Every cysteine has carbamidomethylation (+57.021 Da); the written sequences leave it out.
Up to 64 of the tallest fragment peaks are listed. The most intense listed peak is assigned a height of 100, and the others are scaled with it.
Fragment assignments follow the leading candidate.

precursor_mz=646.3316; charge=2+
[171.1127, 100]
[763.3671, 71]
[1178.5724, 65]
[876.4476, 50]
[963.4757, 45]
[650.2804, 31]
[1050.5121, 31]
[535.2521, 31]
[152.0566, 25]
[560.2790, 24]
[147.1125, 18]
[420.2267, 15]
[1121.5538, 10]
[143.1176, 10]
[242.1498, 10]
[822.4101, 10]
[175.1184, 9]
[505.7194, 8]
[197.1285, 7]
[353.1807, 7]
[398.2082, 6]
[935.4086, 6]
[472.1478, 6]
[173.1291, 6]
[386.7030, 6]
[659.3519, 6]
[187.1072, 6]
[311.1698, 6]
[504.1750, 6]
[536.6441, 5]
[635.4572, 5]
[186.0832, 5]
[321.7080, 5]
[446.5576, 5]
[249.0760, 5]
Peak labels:
* 171.1127 = b2
* 763.3671 = y6
* 1178.5724 = y11
* 876.4476 = y7
* 963.4757 = y8
* 650.2804 = y5
* 1050.5121 = y9
* 535.2521 = y4
* 147.1125 = y1
* 420.2267 = y3
* 1121.5538 = y10
* 143.1176 = a2
* 242.1498 = b3
* 311.1698 = b4-18
* 504.1750 = int(LDDC)
Proposed peptide: IGASSLLDDCLK [secure]
PTMs: only the fixed ones
Molecular formula: C54H94N14O20S
Monoisotopic mass: 1290.6490 Da
Mass error: -0.2 ppm
Cleavages seen: 10 of 11
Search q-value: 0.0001
Protein match: Putative deoxyribose-phosphate aldolase (F09E5.3, Q19264)
Location: 290-301
Taxon: Caenorhabditis elegans
Precursor neutral mass: 1290.649 Da
Residues whose order the peaks leave open: C10-L11

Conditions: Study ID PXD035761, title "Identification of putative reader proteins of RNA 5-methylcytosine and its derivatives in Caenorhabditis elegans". Species of origin: Caenorhabditis elegans. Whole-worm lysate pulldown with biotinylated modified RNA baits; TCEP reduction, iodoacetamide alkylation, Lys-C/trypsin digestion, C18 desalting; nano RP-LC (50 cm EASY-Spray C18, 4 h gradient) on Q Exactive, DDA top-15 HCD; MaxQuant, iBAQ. The sample: material: whole worm lysate, RNA bait pulldown; time: gravid adult; medium: NGM plates with E. coli HB101. Proteolysis was carried out with trypsin. Note that the instrument was Q Exactive. Fragment m/z values are singly charged equivalents where a charge could be assigned, and as recorded otherwise.